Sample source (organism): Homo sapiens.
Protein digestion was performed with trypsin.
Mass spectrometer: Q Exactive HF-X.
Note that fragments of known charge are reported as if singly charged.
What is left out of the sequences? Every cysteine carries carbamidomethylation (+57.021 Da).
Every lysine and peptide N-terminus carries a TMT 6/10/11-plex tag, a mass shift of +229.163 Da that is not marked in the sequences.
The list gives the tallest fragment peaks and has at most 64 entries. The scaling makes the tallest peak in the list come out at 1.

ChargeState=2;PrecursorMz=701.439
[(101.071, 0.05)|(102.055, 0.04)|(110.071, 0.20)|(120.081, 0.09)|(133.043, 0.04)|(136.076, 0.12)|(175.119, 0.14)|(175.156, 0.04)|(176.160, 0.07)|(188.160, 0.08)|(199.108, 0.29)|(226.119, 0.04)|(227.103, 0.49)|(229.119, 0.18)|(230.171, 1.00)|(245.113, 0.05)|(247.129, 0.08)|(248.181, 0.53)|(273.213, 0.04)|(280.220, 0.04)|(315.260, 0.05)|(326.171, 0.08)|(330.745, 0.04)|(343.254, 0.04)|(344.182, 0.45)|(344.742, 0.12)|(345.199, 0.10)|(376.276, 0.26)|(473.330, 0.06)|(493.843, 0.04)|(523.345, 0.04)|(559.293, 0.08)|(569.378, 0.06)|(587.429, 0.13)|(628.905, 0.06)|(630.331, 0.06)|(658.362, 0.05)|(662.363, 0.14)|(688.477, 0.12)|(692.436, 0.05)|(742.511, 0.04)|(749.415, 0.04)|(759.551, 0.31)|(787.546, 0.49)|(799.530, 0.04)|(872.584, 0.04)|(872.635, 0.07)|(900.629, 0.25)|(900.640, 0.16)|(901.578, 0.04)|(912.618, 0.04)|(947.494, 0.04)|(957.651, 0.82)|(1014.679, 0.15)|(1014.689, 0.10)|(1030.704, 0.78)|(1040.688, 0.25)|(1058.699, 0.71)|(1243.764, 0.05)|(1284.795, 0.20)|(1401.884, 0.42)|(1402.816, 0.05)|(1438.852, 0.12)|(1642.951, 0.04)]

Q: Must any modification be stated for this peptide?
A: Modifications to report: none.

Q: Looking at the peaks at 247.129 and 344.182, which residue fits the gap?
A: The separation is 97.053, consistent with proline (P) at residue mass 97.053.

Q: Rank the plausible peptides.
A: KTVLGTPEV - 0.99

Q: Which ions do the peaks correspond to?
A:
102.055 imm. E
229.119 y2-H2O
230.171 tag ion
247.129 y2
326.171 y3-H2O
344.182 y3
569.378 b7-H2O 2+
587.429 b1
688.477 b2
692.436 prec-H2O 2+
759.551 a3
787.546 b3
872.635 a4
900.629 b4
957.651 b5
1030.704 a6
1040.688 b6-H2O
1058.699 b6
1284.795 b8

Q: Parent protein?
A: Trifunctional enzyme subunit alpha, mitochondrial (HADHA, P40939), residues 166 to 174.

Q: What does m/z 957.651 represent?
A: m/z 957.651 = b5; the first 5 residues (KTVLG), charge 1+.